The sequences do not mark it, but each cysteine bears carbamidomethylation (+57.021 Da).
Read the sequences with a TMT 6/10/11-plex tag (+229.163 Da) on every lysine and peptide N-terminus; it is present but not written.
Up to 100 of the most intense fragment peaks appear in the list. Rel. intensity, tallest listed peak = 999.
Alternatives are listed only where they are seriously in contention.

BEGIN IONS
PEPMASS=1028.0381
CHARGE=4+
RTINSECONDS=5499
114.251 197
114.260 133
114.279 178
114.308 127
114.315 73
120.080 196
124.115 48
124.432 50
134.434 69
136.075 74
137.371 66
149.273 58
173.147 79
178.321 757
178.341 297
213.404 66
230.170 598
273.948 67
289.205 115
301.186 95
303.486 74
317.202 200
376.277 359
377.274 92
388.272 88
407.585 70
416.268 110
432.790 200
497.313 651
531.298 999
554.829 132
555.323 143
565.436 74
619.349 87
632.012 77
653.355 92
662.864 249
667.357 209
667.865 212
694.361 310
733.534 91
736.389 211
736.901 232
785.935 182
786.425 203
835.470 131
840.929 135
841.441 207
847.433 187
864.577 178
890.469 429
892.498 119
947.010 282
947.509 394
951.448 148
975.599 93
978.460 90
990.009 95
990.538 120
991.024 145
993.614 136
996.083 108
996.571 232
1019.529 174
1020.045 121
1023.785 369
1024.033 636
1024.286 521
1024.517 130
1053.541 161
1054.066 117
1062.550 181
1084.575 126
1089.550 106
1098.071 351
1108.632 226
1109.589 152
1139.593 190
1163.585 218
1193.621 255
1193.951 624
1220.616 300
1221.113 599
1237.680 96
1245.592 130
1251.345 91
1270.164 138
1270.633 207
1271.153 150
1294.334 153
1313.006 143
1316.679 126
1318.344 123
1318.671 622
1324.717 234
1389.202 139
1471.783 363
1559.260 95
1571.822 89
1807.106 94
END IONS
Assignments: y1 +K 376.277; y2 +K 733.534; y3 +M 864.577; y3++ 432.790; y4 +E 993.614; y4++ 497.313; y5 +D 1108.632; y5++ 554.829; y6 +E 1237.680; y6++ 619.349; y7 +S 1324.717; y7++ 662.864; y8 +F 1471.783; y8++ 736.389; y9++ +V 785.935; y10++ +V 835.470; y11++ +N 892.498; y27+++ 1193.621; b1 +S 317.202; b2 +V 416.268; b3 +D 531.298; b4 +Y 694.361; b6 +PC 951.448; b9++ +LLR 667.357; b12++ +PSY 840.929; b13++ +V 890.469; b14++ +L 947.010; b15++ +S 990.538; b17++ +GS 1062.550; b18++ +A 1098.071; b19++ +M 1163.585; b20++ +N 1220.616; b21++ +V 1270.164; y4-H2O 975.599; b9-NH3 1316.679; b17-H2O++ 1053.541; b18-NH3++ 1089.550; a1 289.205; a2 388.272; prec-NH3++++ 1023.785; imm F 120.080; imm Y 136.075; intact tag 230.170; b9++ 13C 667.865; b14++ 13C 947.509; prec-NH3++++ 13C 1024.033; prec-NH3++++ 13C2 1024.286; y27+++ 13C 1193.951; b20++ 13C 1221.113
Ranking:
  SVDYPCLLRPSYVLSGSAMNVVFSEDEMKK - firm
Chemical formula: C174[13C]12H297N40[15N]3O54S3
Error: -1.4 ppm
Intensity explained: 63%
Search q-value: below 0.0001
Protein: Carbamoyl-phosphate synthase [ammonia], mitochondrial (CPS1, P31327)
Protein positions: 1121-1150
Precursor neutral mass: 4108.123 Da

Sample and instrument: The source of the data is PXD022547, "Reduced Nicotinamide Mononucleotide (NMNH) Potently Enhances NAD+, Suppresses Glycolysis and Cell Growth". Sampled organism(s): Homo sapiens. Experimental condition: material: cultured cells. Proteins were cut into peptides with trypsin. Fragment spectra were generated by HCD and measured on Orbitrap Fusion Lumos.